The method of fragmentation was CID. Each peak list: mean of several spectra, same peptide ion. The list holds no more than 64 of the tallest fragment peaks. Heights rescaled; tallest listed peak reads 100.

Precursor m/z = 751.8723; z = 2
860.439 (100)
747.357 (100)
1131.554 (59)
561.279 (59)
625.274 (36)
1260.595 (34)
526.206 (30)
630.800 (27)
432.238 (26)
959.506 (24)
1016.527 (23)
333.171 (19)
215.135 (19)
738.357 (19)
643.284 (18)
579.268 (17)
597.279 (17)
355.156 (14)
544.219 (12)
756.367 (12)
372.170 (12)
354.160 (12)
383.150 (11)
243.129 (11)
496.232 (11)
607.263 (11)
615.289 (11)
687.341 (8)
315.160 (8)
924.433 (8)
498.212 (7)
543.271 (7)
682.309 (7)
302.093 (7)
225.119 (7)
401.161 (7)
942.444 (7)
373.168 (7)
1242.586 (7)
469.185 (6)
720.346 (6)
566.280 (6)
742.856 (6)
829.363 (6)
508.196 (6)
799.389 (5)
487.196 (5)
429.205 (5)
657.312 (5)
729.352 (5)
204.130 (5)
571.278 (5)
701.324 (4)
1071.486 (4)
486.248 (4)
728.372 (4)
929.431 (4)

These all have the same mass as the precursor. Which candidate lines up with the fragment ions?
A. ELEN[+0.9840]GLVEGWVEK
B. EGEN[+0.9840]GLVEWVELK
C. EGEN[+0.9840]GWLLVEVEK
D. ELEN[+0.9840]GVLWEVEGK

D.

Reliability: almost certain, 99%
Assigned peaks:
y2: 204.130
y3: 333.171
y4: 432.238
y5: 561.279
y6: 747.357
y7: 860.439
y8: 959.506
y9: 1016.527
y10: 1131.554
y10++: 566.280
y11: 1260.595
y11++: 630.800
y12++: 687.341
b2: 243.129
b3: 372.170
b4: 487.196
b5: 544.219
b6: 643.284
b7: 756.367
b8: 942.444
b9: 1071.486
y3-H2O: 315.160
y5-H2O: 543.271
y6-H2O: 729.352
y11-H2O: 1242.586
b2-H2O: 225.119
b3-H2O: 354.160
b4-H2O: 469.185
b5-H2O: 526.206
b6-H2O: 625.274
b7-H2O: 738.357
b8-H2O: 924.433
a2: 215.135
a6: 615.289
a7: 728.372
precursor-H2O++: 742.856
EN[+0.9840]G internal: 302.093
EN[+0.9840]GV internal: 401.161
LWE internal: 429.205
b3 iso1: 373.168